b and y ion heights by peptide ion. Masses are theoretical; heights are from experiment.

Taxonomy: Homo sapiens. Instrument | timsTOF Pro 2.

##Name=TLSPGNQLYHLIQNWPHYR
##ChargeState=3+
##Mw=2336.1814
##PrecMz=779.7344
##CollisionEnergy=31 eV
#	m/z	intensidad	asignación
1	302.171	64.6	b3
2	572.294	58.0	y4
3	682.355	35.9	y10++
4	790.415	87.7	b14++
5	969.990	62.1	y15++
6	1000.475	56.4	y7
7	1018.516	100.0	y16++
8	1062.032	71.8	y17++
9	1082.042	68.7	b18++
10	1113.559	23.6	y8

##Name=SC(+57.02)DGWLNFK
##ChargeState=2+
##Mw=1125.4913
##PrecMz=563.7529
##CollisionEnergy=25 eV
#	m/z	intensidad	asignación
1	248.070	100.0	b2
2	408.224	37.7	y3
3	420.118	71.7	b4
4	521.308	31.6	y4
5	606.198	54.7	b5
6	707.388	27.8	y5
7	764.409	50.5	y6
8	833.325	50.9	b7
9	879.436	99.1	y7
10	1039.467	42.9	y8

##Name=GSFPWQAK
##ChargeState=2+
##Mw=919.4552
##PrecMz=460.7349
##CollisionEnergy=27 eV
#	m/z	intensidad	asignación
1	292.129	55.8	b3
2	346.208	59.6	y3
3	532.288	47.5	y4
4	629.341	100.0	y5
5	776.409	63.9	y6

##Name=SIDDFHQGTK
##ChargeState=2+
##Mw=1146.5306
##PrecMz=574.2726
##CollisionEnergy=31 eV
#	m/z	intensidad	asignación
1	201.123	57.8	b2
2	305.182	37.6	y3
3	316.150	51.0	b3
4	431.177	40.2	b4
5	433.241	33.9	y4
6	570.299	68.2	y5
7	715.305	37.6	b6
8	717.368	42.3	y6
9	832.395	42.7	y7
10	843.363	11.3	b7
11	947.422	100.0	y8
12	1001.432	30.1	b9

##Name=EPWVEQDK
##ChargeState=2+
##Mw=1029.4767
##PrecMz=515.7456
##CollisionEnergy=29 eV
#	m/z	intensidad	asignación
1	262.140	59.4	y2
2	390.198	28.2	y3
3	519.241	100.0	y4
4	618.309	44.4	y5
5	804.389	57.7	y6
6	901.441	18.4	y7

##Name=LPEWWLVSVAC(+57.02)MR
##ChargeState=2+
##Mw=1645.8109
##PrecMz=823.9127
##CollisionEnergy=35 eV
#	m/z	intensidad	asignación
1	340.187	75.8	b3
2	526.266	94.1	b4
3	636.296	62.7	y5
4	712.345	100.0	b5
5	723.328	81.1	y6
6	822.396	44.4	y7
7	825.429	68.6	b6
8	935.480	69.9	y8
9	1121.559	33.3	y9
10	1307.639	29.4	y10

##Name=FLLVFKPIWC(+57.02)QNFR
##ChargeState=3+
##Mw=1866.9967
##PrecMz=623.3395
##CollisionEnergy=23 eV
#	m/z	intensidad	asignación
1	374.244	61.6	b3
2	473.312	32.2	b4
3	620.381	41.9	b5
4	698.353	36.0	y10++
5	724.320	22.5	y5
6	747.887	69.8	y11++
7	804.429	100.0	y12++
8	860.971	52.3	y13++
9	958.612	27.1	b8
10	1120.536	34.5	y8